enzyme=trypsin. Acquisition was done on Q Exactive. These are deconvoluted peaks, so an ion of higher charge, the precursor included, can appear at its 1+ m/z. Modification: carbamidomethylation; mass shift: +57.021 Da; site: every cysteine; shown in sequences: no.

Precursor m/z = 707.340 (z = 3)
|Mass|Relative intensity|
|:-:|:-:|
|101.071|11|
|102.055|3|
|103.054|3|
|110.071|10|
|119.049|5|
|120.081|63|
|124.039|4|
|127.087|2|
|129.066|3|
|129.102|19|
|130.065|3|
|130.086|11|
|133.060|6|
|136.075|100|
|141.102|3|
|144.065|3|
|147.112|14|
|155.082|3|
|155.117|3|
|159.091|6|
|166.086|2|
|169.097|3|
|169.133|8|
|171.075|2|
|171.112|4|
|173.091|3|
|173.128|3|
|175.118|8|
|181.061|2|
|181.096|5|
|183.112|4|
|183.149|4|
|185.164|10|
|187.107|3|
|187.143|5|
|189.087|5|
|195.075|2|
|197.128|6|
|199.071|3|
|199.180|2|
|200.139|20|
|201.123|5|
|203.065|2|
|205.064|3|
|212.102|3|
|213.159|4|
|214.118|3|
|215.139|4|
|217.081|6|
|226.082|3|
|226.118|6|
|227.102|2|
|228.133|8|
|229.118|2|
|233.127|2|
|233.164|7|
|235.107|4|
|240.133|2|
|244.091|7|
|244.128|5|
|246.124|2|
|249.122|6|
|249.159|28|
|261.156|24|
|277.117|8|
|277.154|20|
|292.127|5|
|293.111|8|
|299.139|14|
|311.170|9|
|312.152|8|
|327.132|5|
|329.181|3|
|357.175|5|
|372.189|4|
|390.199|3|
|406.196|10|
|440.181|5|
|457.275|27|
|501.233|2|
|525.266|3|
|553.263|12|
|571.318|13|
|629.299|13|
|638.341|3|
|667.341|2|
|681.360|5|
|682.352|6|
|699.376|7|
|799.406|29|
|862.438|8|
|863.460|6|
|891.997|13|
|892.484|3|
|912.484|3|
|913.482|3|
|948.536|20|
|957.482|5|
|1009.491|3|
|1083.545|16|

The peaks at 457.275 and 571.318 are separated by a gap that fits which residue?
For a gap of 114.043, the match is asparagine (N), with residue mass 114.043.

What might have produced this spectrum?
#1 LYEFIDQSDFYQNPVNK (0.99)

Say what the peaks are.
101.071 immonium Q, 102.055 immonium E, 120.081 immonium F, 129.102 y1-H2O, 130.086 y1-NH3, 136.075 immonium Y, 147.112 y1, 169.133 internal-PV-CO, 197.128 internal-PV, 201.123 internal-ID-CO, 203.065 internal-SD, 212.102 internal-NP, 214.118 internal-VN, 229.118 internal-ID, 244.091 internal-DQ, 244.128 y2-NH3, 249.122 internal-EF-CO, 249.159 a2, 261.156 y2, 277.117 internal-EF, 277.154 b2, 292.127 internal-YQ, 293.111 internal-YE, 311.170 internal-NPV, 357.175 internal-IDQ, 372.189 internal-EFI-H2O, 390.199 internal-EFI, 406.196 b3, 440.181 internal-YEF, 457.275 y4, 525.266 a4, 553.263 b4, 571.318 y5, 682.352 y6-NH3, 699.376 y6, 862.438 y7

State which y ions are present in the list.
y1, y2, y4, y5, y6 and y7.